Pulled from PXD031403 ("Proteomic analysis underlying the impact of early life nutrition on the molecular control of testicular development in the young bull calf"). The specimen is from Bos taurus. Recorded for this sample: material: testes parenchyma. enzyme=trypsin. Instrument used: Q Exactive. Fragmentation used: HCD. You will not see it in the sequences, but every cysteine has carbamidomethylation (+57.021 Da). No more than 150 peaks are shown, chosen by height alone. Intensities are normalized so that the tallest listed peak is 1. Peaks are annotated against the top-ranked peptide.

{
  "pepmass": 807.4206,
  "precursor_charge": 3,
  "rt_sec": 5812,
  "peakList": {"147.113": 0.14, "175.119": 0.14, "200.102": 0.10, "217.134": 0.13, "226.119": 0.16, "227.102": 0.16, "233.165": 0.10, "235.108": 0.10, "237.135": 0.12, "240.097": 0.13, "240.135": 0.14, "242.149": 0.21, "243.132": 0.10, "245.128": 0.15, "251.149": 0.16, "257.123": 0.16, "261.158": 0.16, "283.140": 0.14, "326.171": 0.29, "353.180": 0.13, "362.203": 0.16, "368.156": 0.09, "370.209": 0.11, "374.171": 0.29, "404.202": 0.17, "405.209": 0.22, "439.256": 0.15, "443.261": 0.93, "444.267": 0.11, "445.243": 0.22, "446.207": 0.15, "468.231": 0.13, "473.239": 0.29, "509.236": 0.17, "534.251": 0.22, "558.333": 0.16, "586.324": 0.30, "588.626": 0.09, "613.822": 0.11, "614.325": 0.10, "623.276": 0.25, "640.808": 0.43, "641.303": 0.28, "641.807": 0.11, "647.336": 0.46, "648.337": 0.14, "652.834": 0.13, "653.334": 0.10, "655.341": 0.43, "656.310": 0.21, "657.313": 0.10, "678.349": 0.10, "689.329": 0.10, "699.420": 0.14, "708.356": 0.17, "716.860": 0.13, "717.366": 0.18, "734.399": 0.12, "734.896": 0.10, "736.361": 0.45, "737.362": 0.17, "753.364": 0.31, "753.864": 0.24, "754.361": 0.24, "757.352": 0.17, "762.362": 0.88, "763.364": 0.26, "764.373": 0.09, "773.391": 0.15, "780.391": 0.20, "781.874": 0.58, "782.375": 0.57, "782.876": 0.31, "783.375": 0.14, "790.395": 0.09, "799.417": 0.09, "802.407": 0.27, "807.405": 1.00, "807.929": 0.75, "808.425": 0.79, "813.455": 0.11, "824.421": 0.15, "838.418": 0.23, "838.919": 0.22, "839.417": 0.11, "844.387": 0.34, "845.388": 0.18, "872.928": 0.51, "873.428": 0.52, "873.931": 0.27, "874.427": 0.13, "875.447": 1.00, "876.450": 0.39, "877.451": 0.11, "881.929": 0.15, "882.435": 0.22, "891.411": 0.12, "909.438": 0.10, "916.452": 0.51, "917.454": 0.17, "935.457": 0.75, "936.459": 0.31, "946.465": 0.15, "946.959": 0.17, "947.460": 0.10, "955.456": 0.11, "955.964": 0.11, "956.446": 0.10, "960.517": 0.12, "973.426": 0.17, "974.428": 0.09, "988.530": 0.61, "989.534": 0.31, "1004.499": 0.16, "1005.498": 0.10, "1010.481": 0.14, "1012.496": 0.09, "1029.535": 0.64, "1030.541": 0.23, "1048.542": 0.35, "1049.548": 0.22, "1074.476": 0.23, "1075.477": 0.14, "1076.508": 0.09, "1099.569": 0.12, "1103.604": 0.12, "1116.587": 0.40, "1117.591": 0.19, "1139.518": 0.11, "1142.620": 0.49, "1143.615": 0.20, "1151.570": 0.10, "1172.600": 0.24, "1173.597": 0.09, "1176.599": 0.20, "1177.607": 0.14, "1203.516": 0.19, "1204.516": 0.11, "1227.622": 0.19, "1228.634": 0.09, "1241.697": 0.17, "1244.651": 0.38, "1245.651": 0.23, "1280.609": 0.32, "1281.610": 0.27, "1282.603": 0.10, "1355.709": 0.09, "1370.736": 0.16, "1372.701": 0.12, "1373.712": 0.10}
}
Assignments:
- 175.119: y1
- 405.209: y3
- 534.251: y4
- 647.336: y5
- 762.362: y6
- 875.447: y7
- 988.530: y8
- 1116.587: y9
- 1244.651: y10
- 1372.701: y11
- 237.135: b2
- 623.276: b5
- 736.361: b6
- 404.202: b7^2
- 935.457: b8
- 468.231: b8^2
- 1048.542: b9
- 1176.599: b10
- 652.834: b11^2
- 716.860: b12^2
- 1099.569: y9-17
- 1227.622: y10-17
- 613.822: y10-18^2
- 678.349: y11-17^2
- 734.399: y12-18^2
- 708.356: b12-17^2
- 370.209: internal QLQ
- 614.325: y10-18^2 13C
- 648.337: y5 13C
- 653.334: b11^2 13C
- 717.366: b12^2 13C
- 734.896: y12-18^2 13C
- 737.362: b6 13C
- 763.364: y6 13C
- 764.373: y6 13C2
- 876.450: y7 13C
- 877.451: y7 13C2
- 936.459: b8 13C
- 989.534: y8 13C
- 1049.548: b9 13C
- 1117.591: y9 13C
- 1177.607: b10 13C
- 1228.634: y10-17 13C
- 1245.651: y10 13C
- 1373.712: y11 13C
Suggested sequence: VHEEQLAQLQQQLLDLETER [0.99]
Modified residues: none
Formula: C103H170N30O37
Calculated mass: 2419.2343 Da
Precursor mass error: +2.3 ppm
Matched intensity: 33%
Observed mass: 2419.240 Da
Order taken from the database: V1-H2, E3-Q5, T18-E19
Another precursor seems to contribute: FPEVIINFPDPAQK/2 at m/z 807.93, with y1 147.113, b2 245.128, b3 374.171, y4 443.261, b4 473.239, b5 586.324, y6 655.341, y7 802.407, b7 813.455, y8 916.452, b8 960.517, y9 1029.535, y10 1142.620, b10 1172.600, y12 1370.736